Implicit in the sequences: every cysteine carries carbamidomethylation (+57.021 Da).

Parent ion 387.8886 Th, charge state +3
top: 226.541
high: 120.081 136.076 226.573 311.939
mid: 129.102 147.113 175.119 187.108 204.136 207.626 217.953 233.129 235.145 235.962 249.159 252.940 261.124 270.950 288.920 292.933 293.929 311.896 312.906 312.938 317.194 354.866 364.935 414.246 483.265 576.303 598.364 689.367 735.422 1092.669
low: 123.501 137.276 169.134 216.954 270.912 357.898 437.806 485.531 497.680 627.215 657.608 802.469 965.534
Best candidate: VPYILKEDGK (99%)
Calculated monoisotopic mass: 1160.6441 Da
Error: -0.1 ppm
Bond coverage: 6 of 9
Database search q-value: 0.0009
Measured neutral mass: 1160.644 Da
Residues whose order the peaks leave open: K6-D8
Fragment matches: y1-H2O at 129.102 | Y immonium at 136.076 | y1 at 147.113 | a2 at 169.134 | y2-NH3 at 187.108 | y2 at 204.136 | y9 3+ at 354.866 | y8 2+ at 483.265 | y5 at 576.303 | y7 at 802.469 | y8 at 965.534

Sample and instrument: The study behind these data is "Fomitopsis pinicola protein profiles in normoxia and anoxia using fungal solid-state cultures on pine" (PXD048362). The biological material was derived from Fomitopsis pinicola. Digestion of the proteins employed trypsin. Mass spectrometer: Orbitrap Exploris 480.